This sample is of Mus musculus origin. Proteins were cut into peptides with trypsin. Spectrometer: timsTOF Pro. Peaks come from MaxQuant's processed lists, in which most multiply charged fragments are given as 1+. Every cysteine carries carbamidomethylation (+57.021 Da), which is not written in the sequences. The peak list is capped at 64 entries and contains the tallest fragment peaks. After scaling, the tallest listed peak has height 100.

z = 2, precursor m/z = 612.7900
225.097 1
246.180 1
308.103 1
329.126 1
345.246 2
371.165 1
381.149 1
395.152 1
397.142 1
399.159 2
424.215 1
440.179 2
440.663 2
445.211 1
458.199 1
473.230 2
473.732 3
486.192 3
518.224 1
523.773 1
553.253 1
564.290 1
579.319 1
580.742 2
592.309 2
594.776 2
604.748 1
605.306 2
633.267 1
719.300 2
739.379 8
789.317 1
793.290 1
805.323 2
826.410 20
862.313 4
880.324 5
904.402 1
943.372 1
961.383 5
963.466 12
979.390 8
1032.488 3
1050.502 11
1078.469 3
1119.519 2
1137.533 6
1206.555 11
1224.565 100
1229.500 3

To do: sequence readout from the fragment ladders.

The precursor at m/z 612.7900 with charge 2+ has a neutral mass of 1223.565 Da.

y fragments, read from the C-terminus, starting with one water and one proton (19.018):
y2 246.180: +227.162 = tentatively K + V, order unknown
y3 345.246: +99.066 = V
y5 592.309: +247.063 = tentatively C(+57.02) + S, order unknown
y6 739.379: +147.070 = F
y7 826.410: +87.031 = S
y8 963.466: +137.056 = H
y9 1050.502: +87.036 = S
y10 1137.533: +87.031 = S
From the last y ion to the intact peptide (MH+): 87.04 = S

The b series is read from the N-terminus and starts from a proton (1.007):
b(n) 399.159: +398.152 = a stretch of undetermined residues
b(n) 486.192: +87.033 = S
b(n) 633.267: +147.075 = F
b(n) 793.290: +160.023 = C(+57.02)
b(n) 880.324: +87.034 = S
b(n) 979.390: +99.066 = V
b(n) 1078.469: +99.079 = V
Beyond the last b ion, up to the whole peptide (MH+, less water): 128.09 = K

The peptide that matches is SSSHSFCSVVK, with a calculated mass of 1223.560 Da.

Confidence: confident, 99%
Fragment assignments:
- internal-SH, 225.097
- y2, 246.180
- internal-FC, 308.103
- y3, 345.246
- a4, 371.165
- b4-H2O, 381.149
- b4, 399.159
- b8 2+, 440.663
- a5, 458.199
- y8-H2O 2+, 473.230
- y8-H2O 2+ isotope, 473.732
- b5, 486.192
- y5, 592.309
- b6, 633.267
- y6, 739.379
- b7, 793.290
- y7, 826.410
- b8-H2O, 862.313
- b8, 880.324
- b9-H2O, 961.383
- y8, 963.466
- b9, 979.390
- y9-H2O, 1032.488
- y9, 1050.502
- b10, 1078.469
- y10-H2O, 1119.519
- y10, 1137.533
- parent, 1224.565